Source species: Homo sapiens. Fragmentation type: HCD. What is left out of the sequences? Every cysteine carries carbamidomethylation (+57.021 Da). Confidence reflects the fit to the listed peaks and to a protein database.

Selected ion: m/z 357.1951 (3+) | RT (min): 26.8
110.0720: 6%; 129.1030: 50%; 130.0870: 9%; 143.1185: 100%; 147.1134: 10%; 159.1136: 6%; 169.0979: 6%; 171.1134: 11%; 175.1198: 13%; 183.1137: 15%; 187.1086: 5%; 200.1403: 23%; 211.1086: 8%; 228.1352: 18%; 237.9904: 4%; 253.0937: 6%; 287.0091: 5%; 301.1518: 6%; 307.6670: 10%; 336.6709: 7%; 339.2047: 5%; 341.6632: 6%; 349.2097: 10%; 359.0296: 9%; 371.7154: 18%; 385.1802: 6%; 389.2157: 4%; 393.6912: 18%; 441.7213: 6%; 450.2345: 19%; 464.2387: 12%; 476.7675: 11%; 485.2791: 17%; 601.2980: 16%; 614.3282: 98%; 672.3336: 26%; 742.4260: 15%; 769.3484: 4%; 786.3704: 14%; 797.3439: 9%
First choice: GILNAHDTTK, 99%
Modified residues: none
Calculated monoisotopic mass: 1068.5564 Da
Cleavages seen: 7 of 9
Protein match: Ubiquitin carboxyl-terminal hydrolase 32 (USP32, Q8NFA0)
Species: Homo sapiens
Measured neutral mass: 1068.563 Da
Peak assignments: 147.11 is y1, 349.21 is y3, 464.24 is y4, 601.30 is y5, 301.15 is y5²⁺, 672.33 is y6, 336.67 is y6²⁺, 786.37 is y7, 393.69 is y7²⁺, 450.23 is y8²⁺, 171.11 is b2, 129.10 is y1-H2O, 130.09 is y1-NH3, 769.35 is y7-NH3, 385.18 is y7-NH3²⁺, 441.72 is y8-NH3²⁺, 143.12 is a2, 200.14 is internal LN-CO, 228.14 is internal LN, 253.09 is internal HD, 110.07 is immonium H